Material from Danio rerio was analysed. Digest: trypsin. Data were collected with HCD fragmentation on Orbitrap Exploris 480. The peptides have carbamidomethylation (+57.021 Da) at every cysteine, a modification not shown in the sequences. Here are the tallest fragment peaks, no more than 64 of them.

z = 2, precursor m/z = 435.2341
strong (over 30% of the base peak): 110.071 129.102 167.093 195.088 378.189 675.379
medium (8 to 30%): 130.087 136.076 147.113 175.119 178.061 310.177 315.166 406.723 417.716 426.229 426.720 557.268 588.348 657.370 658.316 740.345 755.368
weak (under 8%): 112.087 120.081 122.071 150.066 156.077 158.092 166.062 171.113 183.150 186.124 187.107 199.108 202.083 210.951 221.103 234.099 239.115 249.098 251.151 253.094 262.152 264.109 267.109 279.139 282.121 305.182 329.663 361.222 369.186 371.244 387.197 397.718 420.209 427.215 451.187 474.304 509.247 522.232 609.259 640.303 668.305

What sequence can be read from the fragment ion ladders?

Precursor record: m/z 435.2341 | charge 2+ | neutral mass 868.454 Da.

y-ion ladder, read starting at the C-terminus, from H2O plus a proton (19.018):
y1 175.119: +156.101 = R
y2 262.152: +87.033 = S
y3 361.222: +99.070 = V
y4 474.304: +113.082 = L/I
y5 588.348: +114.044 = N
y6 675.379: +87.031 = S
What is left from the last y ion to MH+: 194.08 = a gap that could be G + H

b ions: N-terminus first, starting mass one proton (1.007):
b2 195.088: +194.081 = a gap that could be G + H
b3 282.121: +87.033 = S
b5 509.247: +227.126 = a gap that could be A + R, or L/I + N, or Q + V
Spacing between the final b ion and MH+ minus water: 342.20 = an unassigned stretch

What the steps support is <194.081>SNLVSR; they leave the rest open. Any L could be I.

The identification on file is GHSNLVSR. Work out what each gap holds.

194.081: GH, 194.080 by calculation
The peptide's calculated mass is 868.452 Da.

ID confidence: 99%
Labelled peaks: y1+ 175.119; y2+ 262.152; y3+ 361.222; y4+ 474.304; y5+ 588.348; y6+ 675.379; y7++ 406.723; b2+ 195.088; b3+ 282.121; b5+ 509.247; y1-NH3+ 158.092; y6-H2O+ 657.370; y7-H2O++ 397.718; b3-H2O+ 264.109; a2+ 167.093; p-H2O++ 426.229; p-NH3++ 426.720; int. VS 187.107; int. SN 202.083; int. SNL 315.166; H immonium 110.071; R-NH3 immonium 112.087